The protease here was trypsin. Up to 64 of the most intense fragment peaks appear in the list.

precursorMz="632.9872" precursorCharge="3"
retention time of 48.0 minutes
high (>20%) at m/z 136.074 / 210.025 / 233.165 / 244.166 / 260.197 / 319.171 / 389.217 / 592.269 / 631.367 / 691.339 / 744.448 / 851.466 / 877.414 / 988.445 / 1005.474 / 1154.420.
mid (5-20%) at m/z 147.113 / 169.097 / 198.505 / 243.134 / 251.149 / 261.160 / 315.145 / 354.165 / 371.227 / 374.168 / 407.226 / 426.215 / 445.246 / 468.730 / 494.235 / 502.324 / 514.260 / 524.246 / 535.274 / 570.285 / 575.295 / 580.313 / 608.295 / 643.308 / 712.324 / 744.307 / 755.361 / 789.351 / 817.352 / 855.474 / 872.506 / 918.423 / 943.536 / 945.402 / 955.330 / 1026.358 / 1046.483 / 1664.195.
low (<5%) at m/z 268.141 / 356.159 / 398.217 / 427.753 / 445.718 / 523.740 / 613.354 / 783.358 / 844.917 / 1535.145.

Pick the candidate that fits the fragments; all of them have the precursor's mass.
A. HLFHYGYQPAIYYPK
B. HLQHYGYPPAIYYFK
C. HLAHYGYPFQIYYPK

HLFHYGYQPAIYYPK, choice A. Matched b and y ions by option: 13 for A, 3 for B and 5 for C.

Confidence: very high, 99%
Peak identities: 136.074 -> imm. Y; 147.113 -> y1; 244.166 -> y2; 251.149 -> b2; 268.141 -> b4++; 389.217 -> y3-H2O; 398.217 -> b3; 407.226 -> y3; 523.740 -> b8++; 535.274 -> b4; 570.285 -> y4; 755.361 -> b6; 851.466 -> y7; 918.423 -> b7; 1046.483 -> b8